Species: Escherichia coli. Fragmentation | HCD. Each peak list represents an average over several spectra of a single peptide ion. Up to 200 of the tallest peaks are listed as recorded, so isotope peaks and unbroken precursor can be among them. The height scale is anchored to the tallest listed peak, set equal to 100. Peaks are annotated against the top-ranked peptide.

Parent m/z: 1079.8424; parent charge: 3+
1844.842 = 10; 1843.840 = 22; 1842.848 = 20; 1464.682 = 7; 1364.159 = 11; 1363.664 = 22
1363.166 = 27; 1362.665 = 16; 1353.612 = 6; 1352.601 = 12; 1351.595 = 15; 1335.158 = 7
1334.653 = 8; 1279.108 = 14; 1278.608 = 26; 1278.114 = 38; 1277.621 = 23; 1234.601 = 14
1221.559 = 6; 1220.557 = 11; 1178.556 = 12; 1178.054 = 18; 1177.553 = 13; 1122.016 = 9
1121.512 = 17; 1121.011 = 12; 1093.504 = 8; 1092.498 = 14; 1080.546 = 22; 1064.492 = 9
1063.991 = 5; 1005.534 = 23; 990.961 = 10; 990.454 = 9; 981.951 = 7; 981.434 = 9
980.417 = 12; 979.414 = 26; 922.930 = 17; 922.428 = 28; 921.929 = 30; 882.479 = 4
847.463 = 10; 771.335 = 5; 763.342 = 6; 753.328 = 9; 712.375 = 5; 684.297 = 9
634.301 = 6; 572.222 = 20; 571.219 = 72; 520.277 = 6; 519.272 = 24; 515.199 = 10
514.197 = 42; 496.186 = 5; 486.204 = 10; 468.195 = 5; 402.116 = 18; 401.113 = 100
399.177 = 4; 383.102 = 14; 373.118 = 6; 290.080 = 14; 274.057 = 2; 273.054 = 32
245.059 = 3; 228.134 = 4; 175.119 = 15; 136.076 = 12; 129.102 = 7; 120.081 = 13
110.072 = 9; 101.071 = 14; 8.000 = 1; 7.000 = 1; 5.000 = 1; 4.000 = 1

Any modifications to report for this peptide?
Yes, modified as follows: cyclised carbamidomethylation on C1 and carbamidomethylation on C25.

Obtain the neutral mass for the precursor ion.
3236.505 Da, the result of (m/z minus 1.00728) times 3.

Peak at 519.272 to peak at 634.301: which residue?
They sit 115.029 apart, and that matches aspartate (D) (residue mass 115.027).

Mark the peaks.
101.07	Imm-Q
110.07	Imm-H
120.08	Imm-F
175.12	y1
228.13	LN internal
245.06	a2
273.05	b2
274.06	b2+i
373.12	a3
383.10	b3-H2O
399.18	NFH internal
401.11	b3
402.12	b3+i
486.20	a4
496.19	b4-H2O
514.20	b4
515.20	b4+i
519.27	y4
520.28	y4+i
571.22	b5
572.22	b5+i
634.30	y5
684.30	b6
753.33	b7-H2O
763.34	y6
771.34	b7
921.93	y16(2+)
922.43	y16(2+)+i
922.93	y16(2+)+2i
979.41	y8
980.42	y8+i
981.43	y8+2i
981.95	y17-NH3(2+)
990.45	y17(2+)
990.96	y17(2+)+i
1063.99	y18(2+)
1064.49	y18(2+)+i
1092.50	y9
1093.50	y9+i
1121.01	y19(2+)
1121.51	y19(2+)+i
1122.02	y19(2+)+2i
1177.55	y20(2+)
1178.05	y20(2+)+i
1178.56	y20(2+)+2i
1220.56	y10
1221.56	y10+i
1277.62	y22(2+)
1278.11	y22(2+)+i
1278.61	y22(2+)+2i
1279.11	y22(2+)+3i
1351.60	y11
1352.60	y11+i
1353.61	y11+2i
1362.67	y24(2+)
1363.17	y24(2+)+i
1363.66	y24(2+)+2i
1364.16	y24(2+)+3i
1464.68	y12
1842.85	y16
1843.84	y16+i
1844.84	y16+2i

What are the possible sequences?
1) C(+39.99)EQLGLSLLNFHPGSHLMQISEEDC(+57.02)LAR (firm, 99%)

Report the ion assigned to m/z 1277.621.
The identity of the m/z 1277.621 peak is y22(2+): the last 22 residues (SLLNFHPGSHLMQISEEDCLAR), charge 2+.

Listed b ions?
b2, b3, b4, b5, b6 and b7.

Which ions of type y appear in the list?
y1, y4, y5, y6, y8, y9, y10, y11, y12, y16, y17, y18, y19, y20, y22 and y24.